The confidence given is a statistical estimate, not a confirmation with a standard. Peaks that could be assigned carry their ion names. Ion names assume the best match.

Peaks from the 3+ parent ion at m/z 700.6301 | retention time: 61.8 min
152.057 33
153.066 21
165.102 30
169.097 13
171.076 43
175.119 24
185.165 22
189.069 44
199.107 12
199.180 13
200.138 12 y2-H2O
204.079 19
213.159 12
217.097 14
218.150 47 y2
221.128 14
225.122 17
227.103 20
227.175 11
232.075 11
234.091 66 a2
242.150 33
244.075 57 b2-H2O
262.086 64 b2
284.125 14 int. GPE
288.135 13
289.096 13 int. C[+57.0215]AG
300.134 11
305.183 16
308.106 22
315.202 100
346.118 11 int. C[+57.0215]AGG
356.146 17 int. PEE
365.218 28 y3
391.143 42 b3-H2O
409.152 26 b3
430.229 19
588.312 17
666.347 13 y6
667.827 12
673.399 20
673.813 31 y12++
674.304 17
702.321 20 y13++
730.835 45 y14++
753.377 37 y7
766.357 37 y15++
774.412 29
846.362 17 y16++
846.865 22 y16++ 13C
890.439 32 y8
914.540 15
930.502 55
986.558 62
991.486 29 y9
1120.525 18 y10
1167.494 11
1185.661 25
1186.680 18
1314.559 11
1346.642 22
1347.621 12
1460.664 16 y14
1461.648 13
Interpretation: C[+57.0215]TFC[+57.0215]AGGPEETHSTAEFAK
Match probability: 99%
Modifications: carbamidomethylation on C1 and carbamidomethylation on C4
Elemental formula: C88H130N24O32S2
Calculated monoisotopic mass: 2098.8724 Da
Precursor mass error: -1.9 ppm
Share of listed intensity explained: 43%
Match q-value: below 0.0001
Precursor neutral mass: 2098.868 Da
Order not fixed by the main ion series: C1-T2, P8-E9, T14-E16, A18-K19

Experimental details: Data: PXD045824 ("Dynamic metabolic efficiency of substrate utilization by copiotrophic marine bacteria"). Species in the dataset: Alteromonas macleodii and Ruegeria pomeroyi DSS-3. Sample conditions: strain: DSS-3; material: cells; medium: glucose + acetate. The digesting enzyme was trypsin. Mass spectrometer: Orbitrap Fusion.